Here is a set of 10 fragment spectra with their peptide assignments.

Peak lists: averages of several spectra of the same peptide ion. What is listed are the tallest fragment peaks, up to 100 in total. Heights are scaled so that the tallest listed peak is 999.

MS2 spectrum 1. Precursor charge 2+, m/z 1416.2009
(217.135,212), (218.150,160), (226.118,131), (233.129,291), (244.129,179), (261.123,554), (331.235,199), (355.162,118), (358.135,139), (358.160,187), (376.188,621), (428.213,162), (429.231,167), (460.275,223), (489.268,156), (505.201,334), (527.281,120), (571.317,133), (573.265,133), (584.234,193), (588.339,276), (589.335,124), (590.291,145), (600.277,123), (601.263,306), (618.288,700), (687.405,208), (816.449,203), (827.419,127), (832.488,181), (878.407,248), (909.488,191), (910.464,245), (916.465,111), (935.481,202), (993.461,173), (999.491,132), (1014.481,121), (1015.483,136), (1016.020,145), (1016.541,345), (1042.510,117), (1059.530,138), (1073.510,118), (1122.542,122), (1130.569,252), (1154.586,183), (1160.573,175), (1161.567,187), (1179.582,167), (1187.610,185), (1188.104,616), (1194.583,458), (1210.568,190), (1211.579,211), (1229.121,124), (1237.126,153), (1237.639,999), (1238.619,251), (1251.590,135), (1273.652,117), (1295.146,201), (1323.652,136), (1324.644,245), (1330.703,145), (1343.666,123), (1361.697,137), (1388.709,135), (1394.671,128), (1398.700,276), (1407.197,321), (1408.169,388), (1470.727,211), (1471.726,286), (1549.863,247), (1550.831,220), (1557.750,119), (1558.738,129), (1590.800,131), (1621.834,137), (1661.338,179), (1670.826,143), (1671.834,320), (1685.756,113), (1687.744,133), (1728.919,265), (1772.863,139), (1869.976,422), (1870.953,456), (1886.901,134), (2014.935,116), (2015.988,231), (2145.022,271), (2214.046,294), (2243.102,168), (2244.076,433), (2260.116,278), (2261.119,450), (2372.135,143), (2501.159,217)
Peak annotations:
ion	m/z
y2	218.150
y3	331.235
y4	460.275
y5	588.339
y6	687.405
y7	816.449
y10	1161.567
y12	1361.697
y14	1621.834
y20++	1188.104
y21++	1237.639
y22++	1295.146
b3	358.160
b10	1210.568
b11	1323.652
b12	1470.727
b13	1557.750
b14	1670.826
b16	1886.901
b17	2015.988
b18	2145.022
b19	2244.076
b19++	1122.542
b20	2372.135
b21	2501.159
y5-NH3	571.317
y9-H2O	1042.510
y12-H2O	1343.666
y19-H2O	2260.116
y19-NH3	2261.119
y19-H2O++	1130.569
y20-NH3++	1179.582
y21-NH3++	1229.121
b14-NH3++	827.419
b17-H2O++	999.491
parent-H2O++	1407.197
internal PQE	355.162
internal DIF	376.188
y5 13C	589.335
b10 13C	1211.579
b12 13C	1471.726
b13 13C	1558.738
Ranking:
1. IEDVPQEQRDIFSLTN(deam)EEVQELAK | 95%

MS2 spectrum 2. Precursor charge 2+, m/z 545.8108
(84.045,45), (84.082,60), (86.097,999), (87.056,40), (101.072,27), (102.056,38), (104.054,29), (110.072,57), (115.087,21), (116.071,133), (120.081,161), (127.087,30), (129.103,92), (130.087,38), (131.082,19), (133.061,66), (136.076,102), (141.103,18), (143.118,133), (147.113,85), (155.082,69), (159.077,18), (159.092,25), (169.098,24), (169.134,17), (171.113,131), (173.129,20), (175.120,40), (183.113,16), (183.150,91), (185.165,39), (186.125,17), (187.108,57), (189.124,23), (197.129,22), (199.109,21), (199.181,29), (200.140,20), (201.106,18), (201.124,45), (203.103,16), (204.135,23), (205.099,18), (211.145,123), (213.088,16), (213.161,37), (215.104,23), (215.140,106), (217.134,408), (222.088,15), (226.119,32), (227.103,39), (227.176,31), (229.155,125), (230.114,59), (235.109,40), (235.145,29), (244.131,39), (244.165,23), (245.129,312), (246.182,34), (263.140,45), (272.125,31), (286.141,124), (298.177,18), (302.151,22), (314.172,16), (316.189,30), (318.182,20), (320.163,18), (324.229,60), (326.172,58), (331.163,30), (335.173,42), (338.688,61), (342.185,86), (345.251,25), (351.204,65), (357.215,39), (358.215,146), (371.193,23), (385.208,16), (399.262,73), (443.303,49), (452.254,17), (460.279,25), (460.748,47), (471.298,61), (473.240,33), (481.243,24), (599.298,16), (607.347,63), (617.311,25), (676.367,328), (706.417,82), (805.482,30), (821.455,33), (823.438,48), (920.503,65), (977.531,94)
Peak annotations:
ion	m/z
y1	147.113
y2	246.182
y3	345.251
y4	460.279
y5	607.347
y6	706.417
y7	805.482
y8	920.503
y9	977.531
b2	171.113
b3	286.141
b4	385.208
y1-H2O	129.103
y1-NH3	130.087
y2-NH3	229.155
a2	143.118
a4	357.215
internal GDV	272.125
internal DVV	314.172
internal GDVV	371.193
imm K-NH3	84.082
imm L/I	86.097
imm F	120.081
Ranking:
1. IGDVVFDVVK | 99%

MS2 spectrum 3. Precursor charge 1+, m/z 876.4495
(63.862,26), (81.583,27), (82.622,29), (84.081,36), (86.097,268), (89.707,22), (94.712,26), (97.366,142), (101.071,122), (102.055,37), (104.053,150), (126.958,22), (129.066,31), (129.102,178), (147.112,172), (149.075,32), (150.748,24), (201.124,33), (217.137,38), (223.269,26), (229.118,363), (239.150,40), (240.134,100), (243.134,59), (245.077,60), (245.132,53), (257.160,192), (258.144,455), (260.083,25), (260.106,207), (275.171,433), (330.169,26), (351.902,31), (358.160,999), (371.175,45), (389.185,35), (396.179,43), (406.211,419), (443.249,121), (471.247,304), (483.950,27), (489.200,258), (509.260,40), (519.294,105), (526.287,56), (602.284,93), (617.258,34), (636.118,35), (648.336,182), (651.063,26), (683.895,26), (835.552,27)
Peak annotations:
ion	m/z
y1	147.112
y2	275.171
y3	406.211
y4	519.294
y5	648.336
b2	229.118
b3	358.160
b4	471.247
b5	602.284
y1-H2O	129.102
y2-H2O	257.160
a2	201.124
a3	330.169
a4	443.249
internal LM-CO	217.137
internal EL	243.134
internal DE	245.077
internal LM	245.132
internal MQ	260.106
internal DELM	489.200
imm K-NH3	84.081
imm L/I	86.097
imm Q	101.071
imm E	102.055
imm M	104.053
Ranking:
1. IDELMQK | 99%

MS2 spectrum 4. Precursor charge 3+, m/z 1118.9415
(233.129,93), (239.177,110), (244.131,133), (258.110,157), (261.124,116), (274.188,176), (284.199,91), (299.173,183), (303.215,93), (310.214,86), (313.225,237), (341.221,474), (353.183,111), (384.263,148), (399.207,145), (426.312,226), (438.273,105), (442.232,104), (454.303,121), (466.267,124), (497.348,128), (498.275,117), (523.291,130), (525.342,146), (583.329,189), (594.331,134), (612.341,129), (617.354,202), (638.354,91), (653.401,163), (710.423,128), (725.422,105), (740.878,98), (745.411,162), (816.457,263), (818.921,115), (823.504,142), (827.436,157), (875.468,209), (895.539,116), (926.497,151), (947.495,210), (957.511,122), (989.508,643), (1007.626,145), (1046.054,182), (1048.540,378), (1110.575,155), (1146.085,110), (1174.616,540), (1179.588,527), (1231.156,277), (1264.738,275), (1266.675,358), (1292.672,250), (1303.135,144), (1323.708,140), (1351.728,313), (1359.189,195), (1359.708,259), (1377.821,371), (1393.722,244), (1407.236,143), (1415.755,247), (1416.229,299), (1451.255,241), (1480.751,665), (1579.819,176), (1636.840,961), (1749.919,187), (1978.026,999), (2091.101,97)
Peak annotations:
ion	m/z
y2	303.215
y5	617.354
y6	745.411
y7	816.457
y8	947.495
y9	1048.540
y10	1179.588
y11	1292.672
y12	1393.722
y13	1480.751
y13++	740.878
y14	1579.819
y15	1636.840
y15++	818.921
y16	1749.919
y16++	875.468
y18	1978.026
y18++	989.508
y19	2091.101
y19++	1046.054
y20++	1110.575
y21++	1146.085
y22++	1174.616
y23++	1231.156
y24++	1266.675
y26++	1351.728
y27++	1415.755
y28++	1451.255
b3	284.199
b4	341.221
b5	454.303
b6	525.342
b7	653.401
b8	710.423
b9	823.504
b11	1007.626
b14	1264.738
b15	1377.821
y27-NH3++	1407.236
a4	313.225
a5	426.312
a6	497.348
internal GVS	244.131
internal GAE	258.110
internal QGL	299.173
internal PMIG	399.207
internal PMIGV	498.275
Ranking:
1. IGIGIAQGLALGAELPMIGVSTLMTMAQGAWRK | 99%

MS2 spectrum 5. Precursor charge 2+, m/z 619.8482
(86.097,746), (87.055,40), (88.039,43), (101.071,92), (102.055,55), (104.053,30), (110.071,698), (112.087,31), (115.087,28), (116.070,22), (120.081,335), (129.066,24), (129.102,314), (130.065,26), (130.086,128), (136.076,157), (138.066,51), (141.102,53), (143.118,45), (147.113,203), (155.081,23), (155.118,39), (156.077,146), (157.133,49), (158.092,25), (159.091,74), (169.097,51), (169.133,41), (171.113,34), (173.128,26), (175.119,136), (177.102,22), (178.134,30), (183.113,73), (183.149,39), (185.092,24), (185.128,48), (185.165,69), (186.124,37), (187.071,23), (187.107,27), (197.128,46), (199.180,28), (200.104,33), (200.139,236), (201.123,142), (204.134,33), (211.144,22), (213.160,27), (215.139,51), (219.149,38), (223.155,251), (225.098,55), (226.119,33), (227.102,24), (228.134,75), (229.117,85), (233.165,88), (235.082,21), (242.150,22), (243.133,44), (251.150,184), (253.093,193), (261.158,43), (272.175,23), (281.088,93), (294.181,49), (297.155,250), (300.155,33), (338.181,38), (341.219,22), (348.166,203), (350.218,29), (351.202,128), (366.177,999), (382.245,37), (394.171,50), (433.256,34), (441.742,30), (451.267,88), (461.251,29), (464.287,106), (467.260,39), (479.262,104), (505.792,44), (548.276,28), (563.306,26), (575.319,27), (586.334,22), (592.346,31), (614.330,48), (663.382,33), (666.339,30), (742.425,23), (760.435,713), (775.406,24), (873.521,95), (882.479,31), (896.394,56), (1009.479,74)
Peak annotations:
ion	m/z
y1	147.113
y2	294.181
y3	351.202
y4	464.287
y5	592.346
y6	663.382
y7	760.435
y8	873.521
y9++	505.792
y10++	563.306
b2	229.117
b3	366.177
b4	479.262
b7	775.406
y1-H2O	129.102
y1-NH3	130.086
y5-NH3	575.319
b3-H2O	348.166
b4-H2O	461.251
a2	201.123
a3	338.181
a4	451.267
internal PA-CO	141.102
internal IG-CO	143.118
internal PA	169.097
internal IG	171.113
internal IP-CO	183.149
internal AQ	200.104
internal IP	211.144
internal HI-CO	223.155
internal DH-CO	225.098
internal QI	242.150
internal HI	251.150
internal DH	253.093
internal PAQ	297.155
internal PAQIG	467.260
internal PAQIGF	614.330
imm L/I	86.097
imm D	88.039
imm Q	101.071
imm H	110.071
imm F	120.081
Ranking:
1. IDHIPAQIGFK | 99%

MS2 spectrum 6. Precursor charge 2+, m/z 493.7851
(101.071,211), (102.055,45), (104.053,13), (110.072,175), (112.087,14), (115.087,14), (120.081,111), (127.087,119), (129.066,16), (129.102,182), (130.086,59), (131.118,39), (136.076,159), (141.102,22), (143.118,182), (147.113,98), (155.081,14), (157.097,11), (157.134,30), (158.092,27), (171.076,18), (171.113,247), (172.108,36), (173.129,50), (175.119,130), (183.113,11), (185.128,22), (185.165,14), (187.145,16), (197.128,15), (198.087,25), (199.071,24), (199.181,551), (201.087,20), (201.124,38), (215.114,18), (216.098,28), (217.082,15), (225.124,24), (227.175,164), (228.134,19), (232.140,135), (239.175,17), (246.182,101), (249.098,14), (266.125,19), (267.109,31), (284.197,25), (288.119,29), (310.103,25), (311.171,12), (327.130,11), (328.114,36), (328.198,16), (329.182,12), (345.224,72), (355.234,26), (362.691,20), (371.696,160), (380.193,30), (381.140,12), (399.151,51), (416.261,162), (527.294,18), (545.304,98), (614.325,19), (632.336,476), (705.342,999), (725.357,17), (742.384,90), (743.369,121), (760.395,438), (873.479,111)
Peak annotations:
ion	m/z
y1	175.119
y2	232.140
y3	345.224
y4	416.261
y5	545.304
y6	632.336
y7	760.395
y8	873.479
b2	227.175
b3	355.234
y1-NH3	158.092
y2-NH3	215.114
y3-NH3	328.198
y5-H2O	527.294
y6-H2O	614.325
y7-H2O	742.384
y7-NH3	743.369
y7-H2O++	371.696
a2	199.181
internal LG-CO	143.118
internal AL-CO	157.134
internal LG	171.113
internal AL	185.128
internal QS-H2O	198.087
internal SE-H2O	199.071
internal EA	201.087
internal QS	216.098
internal SE	217.082
internal SEA	288.119
internal LQS-H2O	311.171
internal LQS	329.182
imm Q	101.071
imm E	102.055
imm R-NH3	112.087
Ranking:
1. ILQSEALGR | 99%

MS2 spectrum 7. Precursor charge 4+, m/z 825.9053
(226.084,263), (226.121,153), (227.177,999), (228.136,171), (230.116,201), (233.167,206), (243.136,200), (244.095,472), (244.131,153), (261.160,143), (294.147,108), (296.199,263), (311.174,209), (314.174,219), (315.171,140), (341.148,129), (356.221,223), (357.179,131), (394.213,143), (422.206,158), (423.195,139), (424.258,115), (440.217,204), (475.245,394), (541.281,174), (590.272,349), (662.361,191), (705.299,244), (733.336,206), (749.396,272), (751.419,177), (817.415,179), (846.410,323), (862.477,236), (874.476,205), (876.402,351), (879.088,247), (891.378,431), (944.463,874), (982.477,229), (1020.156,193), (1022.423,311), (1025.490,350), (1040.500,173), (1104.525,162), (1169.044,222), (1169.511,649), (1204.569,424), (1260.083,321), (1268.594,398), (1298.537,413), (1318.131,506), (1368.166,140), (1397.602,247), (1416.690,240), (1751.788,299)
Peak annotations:
ion	m/z
y3	475.245
y4	590.272
y5	705.299
y6	891.378
y7	1022.423
y9	1298.537
y10	1397.602
y13	1751.788
y13++	876.402
y17++	1104.525
y18++	1169.044
y19++	1204.569
y20++	1268.594
y21++	1318.131
y21+++	879.088
y23+++	944.463
y24+++	982.477
y25+++	1025.490
b2	227.177
b3	356.221
y20-NH3++	1260.083
internal EN-H2O	226.084
internal QP	226.121
internal VQ	228.136
internal IE	243.136
internal EN	244.095
internal PVV	296.199
internal NPV	311.174
internal ENP	341.148
internal IEN	357.179
internal PVVQ	424.258
internal ENPV	440.217
Ranking:
1. IIENPVVQAEEAKQPEKVEFMWDDYHR | 99%

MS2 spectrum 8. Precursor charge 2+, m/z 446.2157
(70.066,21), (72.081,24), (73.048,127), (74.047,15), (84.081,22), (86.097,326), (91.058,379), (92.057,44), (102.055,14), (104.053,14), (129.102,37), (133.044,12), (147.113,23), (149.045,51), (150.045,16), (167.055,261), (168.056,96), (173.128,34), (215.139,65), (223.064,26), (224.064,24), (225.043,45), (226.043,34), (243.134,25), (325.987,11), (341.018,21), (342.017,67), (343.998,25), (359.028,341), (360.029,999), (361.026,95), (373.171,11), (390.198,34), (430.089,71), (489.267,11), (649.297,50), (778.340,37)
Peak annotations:
ion	m/z
y1	147.113
y3	390.198
y4	489.267
y5	649.297
y6	778.340
b2	243.134
y1-H2O	129.102
y3-NH3	373.171
a2	215.139
imm V	72.081
imm K-NH3	84.081
imm L/I	86.097
imm E	102.055
imm C(cam)	133.044
Ranking:
1. IEC(cam)VNEK | 99%

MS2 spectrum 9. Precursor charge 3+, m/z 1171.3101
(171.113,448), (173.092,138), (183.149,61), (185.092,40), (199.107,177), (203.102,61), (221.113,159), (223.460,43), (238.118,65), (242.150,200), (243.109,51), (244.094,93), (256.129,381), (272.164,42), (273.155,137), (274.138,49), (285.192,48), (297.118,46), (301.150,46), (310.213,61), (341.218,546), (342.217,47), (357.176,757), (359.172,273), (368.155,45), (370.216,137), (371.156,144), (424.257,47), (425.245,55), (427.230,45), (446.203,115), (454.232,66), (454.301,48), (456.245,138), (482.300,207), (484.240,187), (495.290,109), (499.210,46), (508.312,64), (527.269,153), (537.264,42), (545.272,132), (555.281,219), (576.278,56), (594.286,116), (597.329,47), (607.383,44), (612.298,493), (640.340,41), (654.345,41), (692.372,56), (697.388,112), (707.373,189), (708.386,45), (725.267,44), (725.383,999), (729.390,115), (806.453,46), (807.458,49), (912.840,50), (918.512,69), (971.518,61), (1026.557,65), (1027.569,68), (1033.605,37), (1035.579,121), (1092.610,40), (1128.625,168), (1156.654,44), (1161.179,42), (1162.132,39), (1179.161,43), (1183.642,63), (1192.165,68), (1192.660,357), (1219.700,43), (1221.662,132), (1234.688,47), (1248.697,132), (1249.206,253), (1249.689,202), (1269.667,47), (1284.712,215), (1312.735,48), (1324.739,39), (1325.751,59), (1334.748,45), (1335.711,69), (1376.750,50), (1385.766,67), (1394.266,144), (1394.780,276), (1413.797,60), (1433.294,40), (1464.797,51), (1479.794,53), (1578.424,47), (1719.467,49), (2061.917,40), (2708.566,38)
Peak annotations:
ion	m/z
y2	221.113
y11	1027.569
y14	1324.739
y28++	1394.266
b2	171.113
b3	242.150
b4	357.176
b5	454.232
b6	555.281
b7	612.298
b8	725.383
b13	1269.667
y2-H2O	203.102
y3-H2O	274.138
y28-NH3++	1385.766
b6-H2O	537.264
b7-H2O	594.286
b8-H2O	707.373
b25-NH3++	1234.688
a8	697.388
internal PTG-H2O	238.118
internal NAG	243.109
internal GAD	244.094
internal PTG	256.129
internal TGL	272.164
internal NSV	301.150
internal PLV	310.213
internal PFN	359.172
internal DPTG	371.156
internal PLVN	424.257
internal PFNS	446.203
internal PLVNA	495.290
internal PLSPL	508.312
internal PFNSV	545.272
internal PLSPLV	607.383
b8-H2O 13C	708.386
y14 13C	1325.751
y28++ 13C	1394.780
Ranking:
1. IGADPTGLPFNSVIALELHGGKPLSPLVNAGAIATT | 90%

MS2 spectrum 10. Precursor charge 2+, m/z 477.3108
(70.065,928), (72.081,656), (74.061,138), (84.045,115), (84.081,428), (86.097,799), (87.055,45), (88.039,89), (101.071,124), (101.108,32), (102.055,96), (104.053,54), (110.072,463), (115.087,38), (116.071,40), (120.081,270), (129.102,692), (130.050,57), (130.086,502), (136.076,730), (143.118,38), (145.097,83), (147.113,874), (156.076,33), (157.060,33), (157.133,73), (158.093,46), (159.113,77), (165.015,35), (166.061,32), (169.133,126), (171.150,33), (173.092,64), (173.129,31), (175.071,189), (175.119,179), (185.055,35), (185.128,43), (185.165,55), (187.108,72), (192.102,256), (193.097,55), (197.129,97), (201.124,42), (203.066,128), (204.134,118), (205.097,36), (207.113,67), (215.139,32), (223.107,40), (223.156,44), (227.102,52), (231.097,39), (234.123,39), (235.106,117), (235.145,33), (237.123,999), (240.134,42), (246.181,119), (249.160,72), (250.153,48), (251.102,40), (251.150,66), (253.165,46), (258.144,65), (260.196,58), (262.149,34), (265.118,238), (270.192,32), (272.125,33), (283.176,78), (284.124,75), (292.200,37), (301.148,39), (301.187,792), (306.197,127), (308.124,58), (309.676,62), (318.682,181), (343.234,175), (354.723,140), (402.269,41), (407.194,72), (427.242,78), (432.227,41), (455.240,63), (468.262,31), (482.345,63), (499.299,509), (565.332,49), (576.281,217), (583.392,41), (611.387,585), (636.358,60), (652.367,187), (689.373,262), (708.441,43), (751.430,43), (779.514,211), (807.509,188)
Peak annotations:
ion	m/z
y1	147.113
y2	246.181
y3	343.234
b2	270.192
b4	482.345
b5	611.387
b5++	306.197
b6	708.441
b6++	354.723
b7	807.509
y1-H2O	129.102
y1-NH3	130.086
b2-NH3	253.165
a5	583.392
a7	779.514
imm P	70.065
imm V	72.081
imm E-H2O	84.045
imm K-NH3	84.081
imm L/I	86.097
imm K	101.108
imm E	102.055
Ranking:
1. IRVIEPVK | 99%

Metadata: Biological source: Escherichia coli. Fragmentation was carried out by HCD.